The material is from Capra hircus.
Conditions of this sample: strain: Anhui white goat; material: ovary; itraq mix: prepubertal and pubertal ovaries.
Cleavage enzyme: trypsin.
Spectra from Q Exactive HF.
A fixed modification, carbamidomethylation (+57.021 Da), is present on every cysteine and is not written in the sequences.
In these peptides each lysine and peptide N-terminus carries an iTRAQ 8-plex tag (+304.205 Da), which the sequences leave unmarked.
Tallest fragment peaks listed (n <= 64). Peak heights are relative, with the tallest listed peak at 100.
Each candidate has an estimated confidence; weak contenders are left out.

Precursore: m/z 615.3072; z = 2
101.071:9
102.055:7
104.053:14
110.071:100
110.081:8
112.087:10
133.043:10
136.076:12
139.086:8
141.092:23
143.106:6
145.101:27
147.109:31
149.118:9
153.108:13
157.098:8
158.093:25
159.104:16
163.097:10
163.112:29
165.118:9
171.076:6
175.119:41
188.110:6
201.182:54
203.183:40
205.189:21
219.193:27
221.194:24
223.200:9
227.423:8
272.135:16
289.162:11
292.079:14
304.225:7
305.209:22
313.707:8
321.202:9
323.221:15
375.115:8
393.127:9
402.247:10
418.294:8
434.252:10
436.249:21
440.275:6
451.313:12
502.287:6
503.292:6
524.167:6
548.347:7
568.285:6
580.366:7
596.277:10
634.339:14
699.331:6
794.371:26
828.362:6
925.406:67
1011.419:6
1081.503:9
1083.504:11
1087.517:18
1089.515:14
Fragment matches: 175.119 y1+ | 794.371 y7+ | 158.093 y1-NH3+ | 436.249 b1+ | 272.135 y3-NH3+ | 634.339 y6+ | 104.053 M immonium | 289.162 y3+ | 112.087 R-NH3 immonium | 402.247 y4+ | 596.277 b2+ | 133.043 C(cam) immonium | 393.127 internal-CMT | 375.115 internal-CMT-H2O | 828.362 b4+ | 503.292 y5+ | 568.285 a2+ | 699.331 a3+
Proposed peptide: MCMTLGGR
How sure: 0.99
Molecular formula: C42[13C]7H88N15[15N]O14S3 | Monoisotopic mass: 1228.6033 Da | Mass error: -2.8 ppm | Explained intensity: 24% | Backbone bonds with an ion: 6 of 7 | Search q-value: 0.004 | Precursor neutral mass: 1228.600 Da